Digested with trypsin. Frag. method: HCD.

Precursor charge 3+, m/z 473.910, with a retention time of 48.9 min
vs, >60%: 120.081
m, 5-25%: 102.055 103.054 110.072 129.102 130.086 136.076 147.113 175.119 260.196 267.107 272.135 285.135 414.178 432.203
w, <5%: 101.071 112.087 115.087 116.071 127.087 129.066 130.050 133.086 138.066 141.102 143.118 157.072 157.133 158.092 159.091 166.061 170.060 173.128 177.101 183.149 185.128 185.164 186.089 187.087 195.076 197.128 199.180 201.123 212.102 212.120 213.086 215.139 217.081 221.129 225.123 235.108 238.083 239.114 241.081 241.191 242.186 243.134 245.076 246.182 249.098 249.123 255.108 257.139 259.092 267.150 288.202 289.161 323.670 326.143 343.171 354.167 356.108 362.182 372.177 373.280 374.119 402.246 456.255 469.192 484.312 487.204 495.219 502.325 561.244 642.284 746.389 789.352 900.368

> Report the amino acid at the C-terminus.
Lysine [K].

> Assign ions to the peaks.
y1 +K (147.113) | y2 +L (260.196) | y3 +L (373.280) | y4 +E (502.325) | y6 +DE (746.389) | b3 +FFH (432.203) | b4 +E (561.244) | b6 +LD (789.352) | y1-H2O (129.102) | y1-NH3 (130.086) | y2-H2O (242.186) | y4-H2O (484.312) | a2 (267.150) | int(EL-CO) (215.139) | int(DE-CO) (217.081) | int(EL-H2O) (225.123) | int(HE-CO) (239.114) | int(EE-H2O) (241.081) | int(EL) (243.134) | int(DE) (245.076) | int(HE-H2O) (249.098) | int(FH-CO) (257.139) | int(EE) (259.092) | int(HE) (267.107) | int(FH) (285.135) | int(EEL-H2O) (354.167) | int(DEE-H2O) (356.108) | int(EEL) (372.177) | int(DEE) (374.119) | int(FHE) (414.178) | int(ELDE) (487.204) | int(HELD) (495.219) | imm(E) (102.055) | imm(H) (110.072) | imm(F) (120.081)

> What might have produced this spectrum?
FFHELDEELLK, probability 99%

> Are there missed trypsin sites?
Zero.

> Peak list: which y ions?
y1, y2, y3, y4 and y6.

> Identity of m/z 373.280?
m/z 373.280 is labelled y3, which refers to the last 3 residues (LLK), charge 1+.

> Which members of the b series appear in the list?
b3, b4 and b6.